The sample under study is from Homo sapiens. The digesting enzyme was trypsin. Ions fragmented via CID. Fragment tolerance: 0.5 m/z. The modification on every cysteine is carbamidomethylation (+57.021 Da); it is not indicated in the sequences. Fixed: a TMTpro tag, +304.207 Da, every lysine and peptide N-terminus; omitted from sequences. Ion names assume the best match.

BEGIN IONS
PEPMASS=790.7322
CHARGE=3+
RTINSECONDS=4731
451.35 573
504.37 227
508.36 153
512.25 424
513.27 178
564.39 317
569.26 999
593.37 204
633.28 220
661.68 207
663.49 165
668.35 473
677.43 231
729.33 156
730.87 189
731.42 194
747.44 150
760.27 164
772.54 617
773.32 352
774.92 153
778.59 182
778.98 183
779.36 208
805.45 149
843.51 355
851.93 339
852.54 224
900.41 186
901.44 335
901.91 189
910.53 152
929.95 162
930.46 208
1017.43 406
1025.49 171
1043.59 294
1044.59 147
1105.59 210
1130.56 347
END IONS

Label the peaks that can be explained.
b2 504.37
y5 512.25
y6 569.26
y7 668.35
b11(2+) 730.87
b12-H2O(2+) 778.59
y8-H2O 779.36
b5 843.51
b13(2+) 851.93
b14(2+) 901.44
y9 910.53
b15(2+) 929.95
y10 1025.49
b7 1043.59
b7 M+1 1044.59
b8 1130.56

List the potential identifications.
QAPELSLSSQDLEVGGNQGH (prob. 99%)

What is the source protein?
Isoform DFF35 of DNA fragmentation factor subunit alpha (DFFA, O00273-2), residues 249 to 268.

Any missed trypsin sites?
Count: 0.

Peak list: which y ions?
y5, y6, y7, y9 and y10.

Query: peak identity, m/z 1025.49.
The ion at m/z 1025.49 is y10, corresponding to the last 10 residues (DLEVGGNQGH), charge 1+.